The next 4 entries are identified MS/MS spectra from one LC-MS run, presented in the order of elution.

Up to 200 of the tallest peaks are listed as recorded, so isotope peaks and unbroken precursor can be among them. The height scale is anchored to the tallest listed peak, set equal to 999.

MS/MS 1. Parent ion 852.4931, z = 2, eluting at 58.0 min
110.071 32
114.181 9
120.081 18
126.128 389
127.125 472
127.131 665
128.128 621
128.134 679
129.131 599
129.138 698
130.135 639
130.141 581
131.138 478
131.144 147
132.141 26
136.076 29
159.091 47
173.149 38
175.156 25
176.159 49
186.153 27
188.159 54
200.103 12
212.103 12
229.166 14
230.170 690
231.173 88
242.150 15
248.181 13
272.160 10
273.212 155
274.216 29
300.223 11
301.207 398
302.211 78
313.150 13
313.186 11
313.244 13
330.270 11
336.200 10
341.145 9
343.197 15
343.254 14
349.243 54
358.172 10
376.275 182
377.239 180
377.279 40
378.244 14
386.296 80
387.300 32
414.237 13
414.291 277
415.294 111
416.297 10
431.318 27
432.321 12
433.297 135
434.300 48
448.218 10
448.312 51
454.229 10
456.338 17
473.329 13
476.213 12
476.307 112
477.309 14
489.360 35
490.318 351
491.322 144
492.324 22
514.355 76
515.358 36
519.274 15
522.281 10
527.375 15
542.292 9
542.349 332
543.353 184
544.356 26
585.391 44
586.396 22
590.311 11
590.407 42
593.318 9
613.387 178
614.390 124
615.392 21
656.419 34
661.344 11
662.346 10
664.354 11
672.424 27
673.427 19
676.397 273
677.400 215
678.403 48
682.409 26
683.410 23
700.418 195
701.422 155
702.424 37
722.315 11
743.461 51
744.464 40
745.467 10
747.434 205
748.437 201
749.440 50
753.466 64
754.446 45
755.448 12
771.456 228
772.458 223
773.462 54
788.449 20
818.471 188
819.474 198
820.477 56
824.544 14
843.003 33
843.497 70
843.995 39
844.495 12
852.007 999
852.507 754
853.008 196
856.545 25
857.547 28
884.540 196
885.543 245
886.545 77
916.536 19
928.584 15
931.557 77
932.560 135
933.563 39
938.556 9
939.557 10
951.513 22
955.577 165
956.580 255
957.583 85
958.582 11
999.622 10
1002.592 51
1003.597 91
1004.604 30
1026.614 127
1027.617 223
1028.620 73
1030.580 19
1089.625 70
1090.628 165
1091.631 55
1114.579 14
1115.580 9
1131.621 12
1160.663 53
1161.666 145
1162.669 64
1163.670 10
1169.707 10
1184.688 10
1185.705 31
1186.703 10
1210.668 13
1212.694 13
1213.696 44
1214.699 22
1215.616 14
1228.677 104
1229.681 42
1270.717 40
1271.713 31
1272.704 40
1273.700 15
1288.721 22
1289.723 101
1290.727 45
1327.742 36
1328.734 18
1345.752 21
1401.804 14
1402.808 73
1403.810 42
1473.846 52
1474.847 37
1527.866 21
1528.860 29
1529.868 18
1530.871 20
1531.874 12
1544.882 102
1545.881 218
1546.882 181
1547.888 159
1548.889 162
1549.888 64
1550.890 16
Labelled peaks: 120.081 is imm. F, 126.128 is reporter, 127.125 is reporter, 127.131 is reporter, 128.128 is reporter, 128.134 is reporter, 129.131 is reporter, 129.138 is reporter, 130.135 is reporter, 130.141 is reporter, 131.138 is reporter, 131.144 is reporter, 132.141 is reporter 13C, 136.076 is imm. Y, 230.170 is intact tag, 231.173 is intact tag 13C, 349.243 is a(1), 376.275 is y(1), 377.239 is b(1), 377.279 is y(1) 13C, 378.244 is b(1) 13C, 448.312 is a(2), 476.307 is b(2), 477.309 is b(2) 13C, 489.360 is y(2), 590.407 is y(3), 753.466 is y(4), 788.449 is b(5), 916.536 is y(5), 951.513 is b(6), 1030.580 is y(6), 1114.579 is b(7), 1115.580 is b(7) 13C, 1131.621 is y(7), 1210.668 is y(8)-H2O, 1215.616 is b(8), 1228.677 is y(8), 1229.681 is y(8) 13C, 1327.742 is y(9), 1328.734 is y(9) 13C
First choice: [TMT6plex]-FVPTNYYTLK[TMT6plex]
Confidence in the match: high, 90%
Molecular formula: C77[13C]8H128N14[15N]2O20 | Calculated mass: 1702.9700 Da | Backbone bonds with an ion: 9 of 9 | Neutral mass: 1702.972 Da

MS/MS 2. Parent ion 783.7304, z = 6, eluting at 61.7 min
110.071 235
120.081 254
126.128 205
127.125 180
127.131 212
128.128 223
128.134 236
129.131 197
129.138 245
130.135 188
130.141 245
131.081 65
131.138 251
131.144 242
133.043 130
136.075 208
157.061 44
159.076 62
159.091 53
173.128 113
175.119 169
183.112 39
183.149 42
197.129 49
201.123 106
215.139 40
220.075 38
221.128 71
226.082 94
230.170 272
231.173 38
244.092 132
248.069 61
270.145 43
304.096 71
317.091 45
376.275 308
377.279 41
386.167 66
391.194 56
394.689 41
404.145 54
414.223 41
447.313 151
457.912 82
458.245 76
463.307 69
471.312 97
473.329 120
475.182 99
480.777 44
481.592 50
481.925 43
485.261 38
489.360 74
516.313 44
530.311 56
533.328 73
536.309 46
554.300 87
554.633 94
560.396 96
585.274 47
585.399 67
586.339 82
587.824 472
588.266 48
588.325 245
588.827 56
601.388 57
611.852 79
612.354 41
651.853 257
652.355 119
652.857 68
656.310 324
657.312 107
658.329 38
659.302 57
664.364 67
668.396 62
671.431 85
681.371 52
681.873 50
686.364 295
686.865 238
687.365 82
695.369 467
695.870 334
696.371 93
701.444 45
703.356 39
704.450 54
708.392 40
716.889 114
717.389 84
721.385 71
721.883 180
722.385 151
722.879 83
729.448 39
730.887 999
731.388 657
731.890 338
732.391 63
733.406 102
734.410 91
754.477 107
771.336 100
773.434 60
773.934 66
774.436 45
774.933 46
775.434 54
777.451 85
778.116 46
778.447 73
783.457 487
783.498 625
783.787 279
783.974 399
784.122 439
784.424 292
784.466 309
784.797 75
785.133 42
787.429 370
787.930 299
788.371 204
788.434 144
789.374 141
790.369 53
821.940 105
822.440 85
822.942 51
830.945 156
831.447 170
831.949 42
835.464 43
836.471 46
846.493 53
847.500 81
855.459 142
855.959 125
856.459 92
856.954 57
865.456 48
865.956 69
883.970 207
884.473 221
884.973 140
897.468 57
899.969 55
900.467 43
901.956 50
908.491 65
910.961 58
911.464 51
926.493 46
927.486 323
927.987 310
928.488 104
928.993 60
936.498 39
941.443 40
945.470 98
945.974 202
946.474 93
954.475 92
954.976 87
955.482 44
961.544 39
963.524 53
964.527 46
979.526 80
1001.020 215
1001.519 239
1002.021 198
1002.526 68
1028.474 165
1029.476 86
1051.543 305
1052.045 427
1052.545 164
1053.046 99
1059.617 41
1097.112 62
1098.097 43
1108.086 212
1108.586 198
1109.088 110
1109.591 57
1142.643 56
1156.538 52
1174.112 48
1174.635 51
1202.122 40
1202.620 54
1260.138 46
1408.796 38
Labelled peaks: 110.071 is imm. H, 120.081 is imm. F, 126.128 is reporter, 127.125 is reporter, 127.131 is reporter, 128.128 is reporter, 128.134 is reporter, 129.131 is reporter, 129.138 is reporter, 130.135 is reporter, 130.141 is reporter, 131.081 is int(SA-CO), 131.138 is reporter, 131.144 is reporter, 133.043 is imm. C(cam), 136.075 is imm. Y, 159.076 is int(SA), 173.128 is int(LS-CO), 175.119 is y(1), 183.112 is int(LS-H2O), 197.129 is int(LT-H2O), 201.123 is int(LS), 215.139 is int(LT), 220.075 is int(SC[Carbamidomethyl]-CO), 230.170 is intact tag, 231.173 is intact tag 13C, 244.092 is int(DQ), 248.069 is int(SC[Carbamidomethyl]), 304.096 is int(DGM), 391.194 is y(3), 480.777 is b(6)++, 530.311 is b(7)++, 585.274 is y(5), 587.824 is b(8)++, 588.325 is b(8)++ 13C, 588.827 is b(8)++ 13C2, 651.853 is b(9)++, 652.355 is b(9)++ 13C, 652.857 is b(9)++ 13C2, 656.310 is y(6), 657.312 is y(6) 13C, 686.364 is b(10)-H2O++, 686.865 is b(10)-H2O++ 13C, 687.365 is b(10)-H2O++ 13C2, 695.369 is b(10)++, 695.870 is b(10)++ 13C, 696.371 is b(10)++ 13C2, 721.883 is b(11)-H2O++, 722.385 is b(11)-H2O++ 13C, 730.887 is b(11)++, 731.388 is b(11)++ 13C, 731.890 is b(11)++ 13C2, 732.391 is b(11)++ 13C3, 771.336 is y(7), 787.429 is b(12)++, 787.930 is b(12)++ 13C, 788.434 is b(12)++ 13C2, 821.940 is b(13)-H2O++, 822.440 is b(13)-H2O++ 13C, 822.942 is b(13)-H2O++ 13C2, 830.945 is b(13)++, 831.447 is b(13)++ 13C, 831.949 is b(13)++ 13C2, 855.459 is y(14)++, 855.959 is y(14)++ 13C, 856.459 is y(14)++ 13C2, 856.954 is y(14)++ 13C3, 883.970 is y(15)++, 884.473 is y(15)++ 13C, 884.973 is y(15)++ 13C2, 901.956 is b(14)-H2O++, 910.961 is b(14)++, 911.464 is b(14)++ 13C, 927.486 is y(16)++, 927.987 is y(16)++ 13C, 928.488 is y(16)++ 13C2, 928.993 is y(16)++ 13C3, 941.443 is y(9), 945.470 is b(15)-H2O++, 945.974 is b(15)-H2O++ 13C, 946.474 is b(15)-H2O++ 13C2, 954.475 is b(15)++, 954.976 is b(15)++ 13C, 955.482 is b(15)++ 13C2, 1001.020 is y(17)++, 1001.519 is y(17)++ 13C, 1002.021 is y(17)++ 13C2, 1002.526 is y(17)++ 13C3, 1028.474 is y(10), 1029.476 is y(10) 13C, 1051.543 is y(18)++, 1052.045 is y(18)++ 13C, 1052.545 is y(18)++ 13C2, 1053.046 is y(18)++ 13C3, 1059.617 is b(7), 1108.086 is y(19)++, 1108.586 is y(19)++ 13C, 1109.088 is y(19)++ 13C2, 1109.591 is y(19)++ 13C3, 1156.538 is y(11), 1174.635 is b(8), 1202.122 is y(21)++, 1202.620 is y(21)++ 13C
First choice: [TMT6plex]-YRLPSNVDQSALSC[Carbamidomethyl]SLSADGMLTFSGPK[TMT6plex]VQSGLDAGHSER via the M+1 peak
Confidence in the match: very high, 99%
Molecular formula: C194[13C]8H325N55[15N]2O67S2 | Calculated mass: 4695.3427 Da | Backbone bonds with an ion: 25 of 39 | Neutral mass: 4696.339 Da (M+1 peak)

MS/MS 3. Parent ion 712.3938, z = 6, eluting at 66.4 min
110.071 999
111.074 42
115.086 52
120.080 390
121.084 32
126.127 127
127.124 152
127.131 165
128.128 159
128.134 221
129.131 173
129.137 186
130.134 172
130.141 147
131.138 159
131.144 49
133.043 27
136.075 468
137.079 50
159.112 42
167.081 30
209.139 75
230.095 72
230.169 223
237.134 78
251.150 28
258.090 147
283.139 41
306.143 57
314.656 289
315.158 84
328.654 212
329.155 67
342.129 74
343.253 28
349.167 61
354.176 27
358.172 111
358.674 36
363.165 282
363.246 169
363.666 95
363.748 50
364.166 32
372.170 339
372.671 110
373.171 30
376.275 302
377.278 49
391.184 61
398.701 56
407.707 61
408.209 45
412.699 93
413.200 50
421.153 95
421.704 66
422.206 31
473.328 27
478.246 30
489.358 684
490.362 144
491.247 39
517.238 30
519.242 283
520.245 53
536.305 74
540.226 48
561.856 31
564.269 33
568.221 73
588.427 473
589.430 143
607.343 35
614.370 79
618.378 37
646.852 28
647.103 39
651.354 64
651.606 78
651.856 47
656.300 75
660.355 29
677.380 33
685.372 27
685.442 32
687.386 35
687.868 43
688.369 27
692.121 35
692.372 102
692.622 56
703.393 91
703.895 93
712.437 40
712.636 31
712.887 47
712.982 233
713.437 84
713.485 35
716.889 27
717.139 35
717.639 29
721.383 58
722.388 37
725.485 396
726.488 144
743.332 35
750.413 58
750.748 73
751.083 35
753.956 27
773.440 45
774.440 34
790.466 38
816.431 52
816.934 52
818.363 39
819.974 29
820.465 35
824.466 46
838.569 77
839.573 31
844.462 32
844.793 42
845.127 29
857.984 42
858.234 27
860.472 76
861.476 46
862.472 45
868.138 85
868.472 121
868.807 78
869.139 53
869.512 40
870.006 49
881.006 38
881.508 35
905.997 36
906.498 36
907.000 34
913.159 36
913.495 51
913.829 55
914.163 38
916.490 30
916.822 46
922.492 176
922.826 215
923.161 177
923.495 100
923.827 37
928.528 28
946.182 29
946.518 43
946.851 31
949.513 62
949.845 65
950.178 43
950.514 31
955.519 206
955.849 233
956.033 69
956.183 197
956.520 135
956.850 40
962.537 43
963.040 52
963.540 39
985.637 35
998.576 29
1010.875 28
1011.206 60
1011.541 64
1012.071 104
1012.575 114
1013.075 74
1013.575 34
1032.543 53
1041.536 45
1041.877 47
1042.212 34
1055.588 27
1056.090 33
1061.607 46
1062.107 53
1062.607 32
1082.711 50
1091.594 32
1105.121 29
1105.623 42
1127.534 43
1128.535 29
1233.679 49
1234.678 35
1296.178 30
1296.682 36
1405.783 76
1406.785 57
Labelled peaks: 110.071 is imm. H, 111.074 is imm. H 13C, 120.080 is imm. F, 121.084 is imm. F 13C, 126.127 is reporter, 127.124 is reporter, 127.131 is reporter, 128.128 is reporter, 128.134 is reporter, 129.131 is reporter, 129.137 is reporter, 130.134 is reporter, 130.141 is reporter, 131.138 is reporter, 131.144 is reporter, 133.043 is imm. C(cam), 136.075 is imm. Y, 137.079 is imm. Y 13C, 209.139 is int(HV-CO), 230.095 is int(PC[Carbamidomethyl]-CO), 230.169 is intact tag, 237.134 is int(HV), 251.150 is int(IH), 258.090 is int(PC[Carbamidomethyl]), 283.139 is int(PGQ), 328.654 is b(3)++, 329.155 is b(3)++ 13C, 354.176 is int(PGQA), 363.165 is b(4)-H2O++, 363.246 is y(4)++, 363.666 is b(4)-H2O++ 13C, 363.748 is y(4)++ 13C, 364.166 is b(4)-H2O++ 13C2, 372.170 is b(4)++, 372.671 is b(4)++ 13C, 373.171 is b(4)++ 13C2, 376.275 is y(1), 377.278 is y(1) 13C, 412.699 is b(5)-H2O++, 413.200 is b(5)-H2O++ 13C, 421.153 is int(PC[Carbamidomethyl]Y), 421.704 is b(5)++, 422.206 is b(5)++ 13C, 478.246 is b(6)++, 489.358 is y(2), 490.362 is y(2) 13C, 491.247 is a(2), 517.238 is int(PGQAY), 519.242 is b(2), 520.245 is b(2) 13C, 564.269 is b(8)++, 568.221 is int(PC[Carbamidomethyl]YF), 588.427 is y(3), 589.430 is y(3) 13C, 618.378 is int(K[TMT6plex]PY), 656.300 is b(3), 677.380 is int(GDFK[TMT6plex]), 703.393 is y(9)++, 703.895 is y(9)++ 13C, 725.485 is y(4), 726.488 is y(4) 13C, 743.332 is b(4), 750.413 is b(13)+++, 750.748 is b(13)+++ 13C, 751.083 is b(13)+++ 13C2, 816.431 is b(10)++, 816.934 is b(10)++ 13C, 818.363 is int(PC[Carbamidomethyl]YFIH), 838.569 is y(5), 839.573 is y(5) 13C, 844.462 is b(16)+++, 844.793 is b(16)+++ 13C, 845.127 is b(16)+++ 13C2, 868.138 is b(17)+++, 868.472 is b(17)+++ 13C, 868.807 is b(17)+++ 13C2, 869.139 is b(17)+++ 13C3, 922.492 is b(18)+++, 922.826 is b(18)+++ 13C, 923.161 is b(18)+++ 13C2, 923.495 is b(18)+++ 13C3, 955.519 is b(19)+++, 955.849 is b(19)+++ 13C, 956.183 is b(19)+++ 13C2, 956.520 is b(19)+++ 13C3, 985.637 is y(6), 1127.534 is b(8), 1128.535 is b(8) 13C, 1405.783 is y(9), 1406.785 is y(9) 13C
First choice: [TMT6plex]-C[Carbamidomethyl]Q[Deamidated]HSVLGDFK[TMT6plex]PYK[TMT6plex]PGQAYVPC[Carbamidomethyl]YFIHVLK[TMT6plex]
Confidence in the match: very high, 99%
Molecular formula: C189[13C]16H310N42[15N]4O48S2 | Calculated mass: 4268.3090 Da | Backbone bonds with an ion: 18 of 27 | Neutral mass: 4268.319 Da

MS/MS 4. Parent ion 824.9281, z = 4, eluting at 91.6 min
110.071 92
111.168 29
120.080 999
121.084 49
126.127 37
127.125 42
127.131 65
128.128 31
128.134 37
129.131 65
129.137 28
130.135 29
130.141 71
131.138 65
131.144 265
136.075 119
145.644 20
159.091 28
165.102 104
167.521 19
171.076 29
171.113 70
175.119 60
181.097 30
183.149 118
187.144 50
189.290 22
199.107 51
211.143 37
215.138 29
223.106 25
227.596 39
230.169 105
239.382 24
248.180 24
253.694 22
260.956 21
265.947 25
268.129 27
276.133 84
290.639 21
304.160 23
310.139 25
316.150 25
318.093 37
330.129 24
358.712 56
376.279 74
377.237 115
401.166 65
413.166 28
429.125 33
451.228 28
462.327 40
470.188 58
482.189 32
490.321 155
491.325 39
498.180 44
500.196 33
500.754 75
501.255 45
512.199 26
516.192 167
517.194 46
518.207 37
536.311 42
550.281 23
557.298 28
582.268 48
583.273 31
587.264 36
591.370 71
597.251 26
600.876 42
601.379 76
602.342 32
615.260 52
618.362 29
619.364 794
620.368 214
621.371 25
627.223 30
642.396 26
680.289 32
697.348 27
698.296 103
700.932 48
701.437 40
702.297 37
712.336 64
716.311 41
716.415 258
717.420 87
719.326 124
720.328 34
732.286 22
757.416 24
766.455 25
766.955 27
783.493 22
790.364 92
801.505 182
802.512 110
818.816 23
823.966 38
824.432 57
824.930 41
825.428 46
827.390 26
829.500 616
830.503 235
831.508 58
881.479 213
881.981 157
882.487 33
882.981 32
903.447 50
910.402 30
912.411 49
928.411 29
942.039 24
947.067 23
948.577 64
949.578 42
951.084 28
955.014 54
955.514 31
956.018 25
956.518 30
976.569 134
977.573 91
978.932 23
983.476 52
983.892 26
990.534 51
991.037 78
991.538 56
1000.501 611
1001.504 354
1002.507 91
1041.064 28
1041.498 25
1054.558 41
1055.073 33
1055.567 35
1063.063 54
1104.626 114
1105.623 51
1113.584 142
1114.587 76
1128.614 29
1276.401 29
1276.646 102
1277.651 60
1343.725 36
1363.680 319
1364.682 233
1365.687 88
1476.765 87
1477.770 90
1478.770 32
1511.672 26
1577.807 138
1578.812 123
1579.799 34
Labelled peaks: 110.071 is imm. H, 120.080 is imm. F, 121.084 is imm. F 13C, 126.127 is reporter, 127.125 is reporter, 127.131 is reporter, 128.128 is reporter, 128.134 is reporter, 129.131 is reporter, 129.137 is reporter, 130.135 is reporter, 130.141 is reporter, 131.138 is reporter, 131.144 is reporter, 136.075 is imm. Y, 171.113 is int(PT-CO), 175.119 is y(1), 181.097 is int(PT-H2O), 183.149 is int(PI-CO), 187.144 is int(TI-CO), 199.107 is int(PT), 211.143 is int(PI), 215.138 is int(TI), 230.169 is intact tag, 276.133 is int(FQ), 304.160 is y(2), 316.150 is int(DVT), 318.093 is int(SDD), 330.129 is int(DDV), 377.237 is b(1), 401.166 is int(PTSD), 451.228 is y(3), 462.327 is a(2), 490.321 is b(2), 491.325 is b(2) 13C, 500.754 is y(8)++, 501.255 is y(8)++ 13C, 516.192 is int(PTSDD), 517.194 is int(PTSDD) 13C, 550.281 is int(PLAHM), 557.298 is y(9)++, 582.268 is y(4), 583.273 is y(4) 13C, 591.370 is a(3), 615.260 is int(PTSDDV), 619.364 is b(3), 620.368 is b(3) 13C, 621.371 is b(3) 13C2, 697.348 is int(PLAHMF), 702.297 is y(5)-NH3, 716.415 is b(4), 717.420 is b(4) 13C, 719.326 is y(5), 720.328 is y(5) 13C, 790.364 is y(6), 801.505 is a(5), 802.512 is a(5) 13C, 829.500 is b(5), 830.503 is b(5) 13C, 831.508 is b(5) 13C2, 903.447 is y(7), 948.577 is a(6), 949.578 is a(6) 13C, 976.569 is b(6), 977.573 is b(6) 13C, 983.476 is y(8)-NH3, 1000.501 is y(8), 1001.504 is y(8) 13C, 1002.507 is y(8) 13C2, 1104.626 is b(7), 1105.623 is b(7) 13C, 1113.584 is y(9), 1114.587 is y(9) 13C, 1276.646 is y(10), 1277.651 is y(10) 13C, 1363.680 is y(11), 1364.682 is y(11) 13C, 1365.687 is y(11) 13C2, 1476.765 is y(12), 1477.770 is y(12) 13C, 1478.770 is y(12) 13C2, 1577.807 is y(13), 1578.812 is y(13) 13C
First choice: [TMT6plex]-FLEPIFQPTSDDVTISYLPLAHMFER via the M+1 peak
Confidence in the match: very high, 99%
Molecular formula: C151[13C]4H232N33[15N]O43S | Calculated mass: 3294.6838 Da | Backbone bonds with an ion: 20 of 25 | Neutral mass: 3295.683 Da (M+1 peak)

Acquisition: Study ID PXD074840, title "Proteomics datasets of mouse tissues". The sample material stems from Mus musculus. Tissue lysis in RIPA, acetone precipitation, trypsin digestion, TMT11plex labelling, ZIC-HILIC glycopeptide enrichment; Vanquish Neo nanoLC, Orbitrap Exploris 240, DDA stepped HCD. The sample: strain: C57BL/6N; sex: male and female mixed in TMT set. Protease used: trypsin. Run on Orbitrap Exploris 240, fragmented with HCD.